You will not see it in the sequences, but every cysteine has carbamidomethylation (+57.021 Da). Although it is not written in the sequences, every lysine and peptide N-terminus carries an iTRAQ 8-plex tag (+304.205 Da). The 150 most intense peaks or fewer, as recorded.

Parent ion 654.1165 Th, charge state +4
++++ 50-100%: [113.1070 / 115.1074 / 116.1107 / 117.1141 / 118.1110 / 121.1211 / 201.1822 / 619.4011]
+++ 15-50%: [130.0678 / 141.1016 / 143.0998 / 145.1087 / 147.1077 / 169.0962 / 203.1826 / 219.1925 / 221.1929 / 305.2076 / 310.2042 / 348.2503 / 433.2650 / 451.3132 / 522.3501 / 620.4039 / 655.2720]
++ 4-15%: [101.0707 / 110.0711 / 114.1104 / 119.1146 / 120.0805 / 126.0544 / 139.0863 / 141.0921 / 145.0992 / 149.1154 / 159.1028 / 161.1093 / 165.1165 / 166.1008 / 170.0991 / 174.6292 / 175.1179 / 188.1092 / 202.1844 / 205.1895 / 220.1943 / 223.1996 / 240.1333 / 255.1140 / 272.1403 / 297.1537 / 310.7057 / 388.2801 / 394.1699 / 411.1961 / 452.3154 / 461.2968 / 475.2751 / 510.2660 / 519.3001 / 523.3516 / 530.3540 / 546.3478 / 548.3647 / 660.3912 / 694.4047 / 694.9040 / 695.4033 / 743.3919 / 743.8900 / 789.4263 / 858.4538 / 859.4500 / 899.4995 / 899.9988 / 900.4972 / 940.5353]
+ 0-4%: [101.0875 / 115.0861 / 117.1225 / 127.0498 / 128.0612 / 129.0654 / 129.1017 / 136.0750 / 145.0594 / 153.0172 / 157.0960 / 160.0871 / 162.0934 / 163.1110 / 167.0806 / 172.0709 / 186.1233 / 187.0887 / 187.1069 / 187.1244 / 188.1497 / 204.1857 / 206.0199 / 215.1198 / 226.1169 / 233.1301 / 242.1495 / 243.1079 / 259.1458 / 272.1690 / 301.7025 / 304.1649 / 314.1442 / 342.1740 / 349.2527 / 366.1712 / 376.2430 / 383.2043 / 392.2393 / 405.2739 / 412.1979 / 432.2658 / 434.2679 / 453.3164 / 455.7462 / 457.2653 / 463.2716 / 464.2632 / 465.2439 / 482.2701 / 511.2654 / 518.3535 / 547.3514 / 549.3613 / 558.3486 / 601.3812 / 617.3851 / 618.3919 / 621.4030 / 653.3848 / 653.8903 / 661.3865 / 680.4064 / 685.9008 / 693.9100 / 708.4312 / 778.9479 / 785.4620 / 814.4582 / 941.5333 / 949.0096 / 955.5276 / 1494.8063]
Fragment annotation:
Q immonium 101.0707
tag reporter 113.1070
tag reporter 114.1104
tag reporter 115.1074
tag reporter 116.1107
tag reporter 117.1141
tag reporter 117.1225
tag reporter 118.1110
tag reporter 119.1146
tag reporter 121.1211
internal PAA 240.1333
internal AGN 243.1079
internal PAAG 297.1537
tag ion 305.2076
y3^2 310.2042
y3^2 isotope 310.7057
internal AAGN 314.1442
internal AGNV 342.1740
a1 405.2739
internal PAAGN 411.1961
internal PAAGN isotope 412.1979
b1 433.2650
b1 isotope 434.2679
y1 451.3132
y1 isotope 452.3154
y1 2nd isotope 453.3164
a2 518.3535
y2 522.3501
y2 isotope 523.3516
b2 546.3478
b2 isotope 547.3514
y3 619.4011
y3 isotope 620.4039
y3 2nd isotope 621.4030
b3 660.3912
b7-98^2 694.4047
b7-98^2 isotope 694.9040
b7-98^2 2nd isotope 695.4033
b7^2 743.3919
b7^2 isotope 743.8900
b4 789.4263
b5-98 858.4538
b5-98 isotope 859.4500
b12-98^2 899.4995
b12-98^2 isotope 899.9988
b12-98^2 2nd isotope 900.4972
Match: QINES(+79.97)PKPAAGNVPAK
Estimated probability: 99%
Lower-ranked matches: -
Matched intensity: 58% | Bond coverage: 8 of 15 | Protein match: Protein no-on-transient A (nonA-l, Q7JPC7) | Position in protein: 122-137 | Species: Drosophila melanogaster | Observed mass: 2612.437 Da | Order not shown by the fragments: S5-K7, P8-V13

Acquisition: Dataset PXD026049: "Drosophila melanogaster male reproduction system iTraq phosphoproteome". The biological material was derived from Drosophila melanogaster. Sample conditions: material: male reproductive system (testis, accessory gland, ejaculatory duct, ejaculatory bulb); extract: TiO2 phosphopeptide enrichment; mixed conditions: Wolbachia wMel-infected and uninfected males, 3 replicates each. Digestion protease: trypsin. Instrument: Q Exactive HF, HCD.